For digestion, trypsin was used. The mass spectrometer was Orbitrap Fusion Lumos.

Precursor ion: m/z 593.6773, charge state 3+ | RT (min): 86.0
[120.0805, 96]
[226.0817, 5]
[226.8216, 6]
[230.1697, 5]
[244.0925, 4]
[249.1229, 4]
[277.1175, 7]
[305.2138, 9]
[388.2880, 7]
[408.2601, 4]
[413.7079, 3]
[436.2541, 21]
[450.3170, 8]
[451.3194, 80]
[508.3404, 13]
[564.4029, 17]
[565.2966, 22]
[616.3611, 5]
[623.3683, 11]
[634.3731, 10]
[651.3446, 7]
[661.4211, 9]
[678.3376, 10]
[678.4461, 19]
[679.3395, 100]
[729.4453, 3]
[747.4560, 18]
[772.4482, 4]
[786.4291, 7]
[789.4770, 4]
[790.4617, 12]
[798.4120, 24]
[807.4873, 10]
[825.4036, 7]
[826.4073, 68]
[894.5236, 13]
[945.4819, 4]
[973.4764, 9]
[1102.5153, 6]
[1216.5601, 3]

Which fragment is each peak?
451.3194 y1 | 508.3404 y2 | 623.3683 y3 | 786.4291 y4 | 634.3731 b3 | 747.4560 b4 | 894.5236 b5 | 616.3611 b3-H2O | 729.4453 b4-H2O | 120.0805 immonium F | 305.2138 intact tag

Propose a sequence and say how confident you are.
(tmtpro)-IESLFVYDGK(tmtpro) (prob. 99%)